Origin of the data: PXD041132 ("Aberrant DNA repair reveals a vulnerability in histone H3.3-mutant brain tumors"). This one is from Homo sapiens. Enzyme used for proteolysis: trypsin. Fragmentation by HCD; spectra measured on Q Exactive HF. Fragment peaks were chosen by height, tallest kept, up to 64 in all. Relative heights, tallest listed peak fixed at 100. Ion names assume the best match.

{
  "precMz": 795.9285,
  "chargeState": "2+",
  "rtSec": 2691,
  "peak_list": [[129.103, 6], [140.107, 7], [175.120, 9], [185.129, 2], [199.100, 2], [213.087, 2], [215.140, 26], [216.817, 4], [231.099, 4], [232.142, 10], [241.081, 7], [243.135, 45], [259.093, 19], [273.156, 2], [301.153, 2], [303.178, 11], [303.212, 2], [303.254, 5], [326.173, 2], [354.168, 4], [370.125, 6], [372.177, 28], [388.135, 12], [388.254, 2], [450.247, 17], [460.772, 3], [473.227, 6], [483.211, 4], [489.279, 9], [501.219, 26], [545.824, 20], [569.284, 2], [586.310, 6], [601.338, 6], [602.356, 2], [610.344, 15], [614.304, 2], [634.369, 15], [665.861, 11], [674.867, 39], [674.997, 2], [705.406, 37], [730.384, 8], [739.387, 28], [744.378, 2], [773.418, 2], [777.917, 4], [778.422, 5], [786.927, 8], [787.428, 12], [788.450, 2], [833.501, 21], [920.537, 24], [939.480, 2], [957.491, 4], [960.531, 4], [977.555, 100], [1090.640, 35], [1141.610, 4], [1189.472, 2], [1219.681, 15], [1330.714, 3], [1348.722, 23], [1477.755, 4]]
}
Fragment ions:
ion	m/z
y1	175.120
y2	232.142
y3	303.178
y4	450.247
y5	634.369
y6	705.406
y7	833.501
y8	920.537
y8++	460.772
y9	977.555
y9++	489.279
y10	1090.640
y10++	545.824
y11	1219.681
y11++	610.344
y12	1348.722
y12++	674.867
y13	1477.755
y13++	739.387
b2	243.135
b3	372.177
b4	501.219
b5	614.304
b9	957.491
b10	1141.610
y9-NH3	960.531
y11-H2O++	601.338
y12-H2O	1330.714
y12-H2O++	665.861
y13-H2O++	730.384
b3-H2O	354.168
b4-H2O	483.211
b9-H2O	939.480
a2	215.140
a4	473.227
a5	586.310
prec-H2O++	786.927
int(EE-CO)	231.099
int(EE-H2O)	241.081
int(EE)	259.093
int(GSK)	273.156
int(EEE-H2O)	370.125
int(EEE)	388.135
prec-H2O++ isotope	787.428
Putative peptide: IEEELGSKAK[+56.0262]FAGR, fairly high, 90%
Modified residues: propionylation on K10; Chemical formula: C70H115N19O23; Calculated monoisotopic mass: 1589.8413 Da; Precursor mass error: +0.7 ppm; Share of listed intensity explained: 92%; Protein match: Alpha-enolase (ENO1, P06733); Position in protein: 413-426; Order not shown by the fragments: none